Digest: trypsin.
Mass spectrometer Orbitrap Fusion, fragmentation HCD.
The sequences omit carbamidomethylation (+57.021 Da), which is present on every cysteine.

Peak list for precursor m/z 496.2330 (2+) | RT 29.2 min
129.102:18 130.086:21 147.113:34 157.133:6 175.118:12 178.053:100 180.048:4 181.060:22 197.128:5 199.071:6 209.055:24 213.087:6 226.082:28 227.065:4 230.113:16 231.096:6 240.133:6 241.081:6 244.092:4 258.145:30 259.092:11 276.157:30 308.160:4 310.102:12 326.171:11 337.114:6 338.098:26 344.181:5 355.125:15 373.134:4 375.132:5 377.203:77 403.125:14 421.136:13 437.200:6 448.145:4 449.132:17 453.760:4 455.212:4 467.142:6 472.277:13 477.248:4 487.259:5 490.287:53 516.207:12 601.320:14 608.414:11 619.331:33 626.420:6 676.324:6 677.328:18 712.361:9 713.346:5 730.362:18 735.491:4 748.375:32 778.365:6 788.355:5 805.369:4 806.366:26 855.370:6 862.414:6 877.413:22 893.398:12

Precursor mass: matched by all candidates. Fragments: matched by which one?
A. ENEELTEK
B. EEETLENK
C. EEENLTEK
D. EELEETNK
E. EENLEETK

(A)
Matching the b and y ions to the spectrum gives 9 for A, 3 for B, 6 for C, 3 for D and 6 for E.

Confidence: very strong
What each peak is:
y3: 377.203
y4: 490.287
y1: 147.113
y5: 619.331
y6: 748.375
y2-H2O: 258.145
y2: 276.157
b2-H2O: 226.082
y1-NH3: 130.086
y6-H2O: 730.362
y1-H2O: 129.102
b3-H2O: 355.125
y5-H2O: 601.320
y4-H2O: 472.277
EE internal: 259.092
ELT-H2O internal: 326.171
TE-H2O internal: 213.087
y7: 862.414
EE-H2O internal: 241.081
TE internal: 231.096
ELT internal: 344.181
b2-NH3: 227.065
b3: 373.134
b2: 244.092